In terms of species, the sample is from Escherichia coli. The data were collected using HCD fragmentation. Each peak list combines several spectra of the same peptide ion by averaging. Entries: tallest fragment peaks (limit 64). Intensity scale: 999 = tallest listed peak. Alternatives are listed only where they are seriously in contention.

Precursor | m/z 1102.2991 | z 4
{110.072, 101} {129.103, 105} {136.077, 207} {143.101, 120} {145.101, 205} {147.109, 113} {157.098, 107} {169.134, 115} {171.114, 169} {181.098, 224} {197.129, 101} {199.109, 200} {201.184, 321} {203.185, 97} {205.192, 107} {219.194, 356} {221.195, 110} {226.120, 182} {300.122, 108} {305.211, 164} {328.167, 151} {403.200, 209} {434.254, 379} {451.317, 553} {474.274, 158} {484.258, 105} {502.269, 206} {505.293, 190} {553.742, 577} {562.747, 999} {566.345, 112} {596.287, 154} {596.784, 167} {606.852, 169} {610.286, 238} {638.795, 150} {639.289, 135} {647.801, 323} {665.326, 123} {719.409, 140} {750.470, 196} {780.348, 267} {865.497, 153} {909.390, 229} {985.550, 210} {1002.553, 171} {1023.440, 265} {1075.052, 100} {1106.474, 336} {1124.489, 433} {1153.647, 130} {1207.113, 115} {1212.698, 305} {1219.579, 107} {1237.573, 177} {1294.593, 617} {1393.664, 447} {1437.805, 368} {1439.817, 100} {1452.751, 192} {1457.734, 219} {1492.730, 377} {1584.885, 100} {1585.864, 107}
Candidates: {"(+304.21)-EAC(+57.02)DENTIGVVPTFGVTYTGNYEFPQPLHDALDK(+304.21)": "99%"}
Peak labels:
m/z 110.072: imm. H
m/z 129.103: int. GV-CO
m/z 136.077: imm. Y
m/z 157.098: int. GV
m/z 169.134: int. VP-CO
m/z 171.114: int. IG
m/z 181.098: int. PT-H2O
m/z 197.129: int. VP
m/z 199.109: int. PT
m/z 226.120: int. PQ
m/z 305.211: whole tag
m/z 403.200: int. PTFG
m/z 434.254: b1
m/z 451.317: y1
m/z 502.269: int. PTFGV
m/z 505.293: b2
m/z 566.345: y2
m/z 606.852: y8++
m/z 665.326: b3
m/z 719.409: y10++
m/z 750.470: y4
m/z 780.348: b4
m/z 865.497: y5
m/z 909.390: b5
m/z 1002.553: y6
m/z 1023.440: b6
m/z 1075.052: y16++
m/z 1106.474: b7-H2O
m/z 1124.489: b7
m/z 1207.113: y18++
m/z 1212.698: y8
m/z 1219.579: b8-H2O
m/z 1237.573: b8
m/z 1294.593: b9
m/z 1393.664: b10
m/z 1437.805: y10
m/z 1457.734: y23++
m/z 1492.730: b11
m/z 1584.885: y11
m/z 1585.864: y11 isotope